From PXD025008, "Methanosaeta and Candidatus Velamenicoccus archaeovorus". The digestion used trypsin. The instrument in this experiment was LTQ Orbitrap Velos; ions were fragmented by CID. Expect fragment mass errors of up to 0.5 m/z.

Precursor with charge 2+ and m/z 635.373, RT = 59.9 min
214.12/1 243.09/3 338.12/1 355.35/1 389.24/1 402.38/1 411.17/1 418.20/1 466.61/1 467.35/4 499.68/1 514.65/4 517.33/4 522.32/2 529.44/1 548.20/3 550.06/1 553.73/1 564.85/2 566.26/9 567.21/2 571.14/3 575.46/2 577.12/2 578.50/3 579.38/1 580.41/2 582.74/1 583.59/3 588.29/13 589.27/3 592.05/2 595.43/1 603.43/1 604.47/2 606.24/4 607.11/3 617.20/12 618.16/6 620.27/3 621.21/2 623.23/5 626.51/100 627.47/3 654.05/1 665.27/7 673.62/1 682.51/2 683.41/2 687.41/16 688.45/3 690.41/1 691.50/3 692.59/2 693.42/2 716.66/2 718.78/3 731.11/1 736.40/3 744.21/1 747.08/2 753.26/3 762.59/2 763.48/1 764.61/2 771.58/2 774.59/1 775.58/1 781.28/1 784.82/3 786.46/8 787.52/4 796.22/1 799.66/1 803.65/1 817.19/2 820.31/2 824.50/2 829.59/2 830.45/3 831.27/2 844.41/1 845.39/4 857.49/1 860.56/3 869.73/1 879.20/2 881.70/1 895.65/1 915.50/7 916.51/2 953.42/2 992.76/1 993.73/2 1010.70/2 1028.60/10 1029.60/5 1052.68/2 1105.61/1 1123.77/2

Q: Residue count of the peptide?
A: Its length is 11 residues.

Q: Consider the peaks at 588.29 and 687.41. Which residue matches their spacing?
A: A difference of 99.12 is observed; it matches valine (V), residue mass 99.07.

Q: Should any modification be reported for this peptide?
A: No reportable modification.

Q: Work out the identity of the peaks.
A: {"517.33": "y4", "588.29": "y5 +A", "687.41": "y6 +V", "786.46": "y7 +V", "915.50": "y8 +E", "1028.60": "y9 +L", "682.51": "b6", "243.09": "y2-NH3", "467.35": "b4-NH3", "566.26": "b5-NH3", "736.40": "b7-NH3", "626.51": "parent-H2O++", "567.21": "b5-NH3 isotope", "589.27": "y5 isotope", "688.45": "y6 isotope", "787.52": "y7 isotope", "916.51": "y8 isotope", "1029.60": "y9 isotope"}

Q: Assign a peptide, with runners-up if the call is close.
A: QILEVVAQELK (99%)

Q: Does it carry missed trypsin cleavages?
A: The peptide contains none.

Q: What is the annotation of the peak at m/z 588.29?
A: m/z 588.29 is y5: the last 5 residues (AQELK), charge 1+.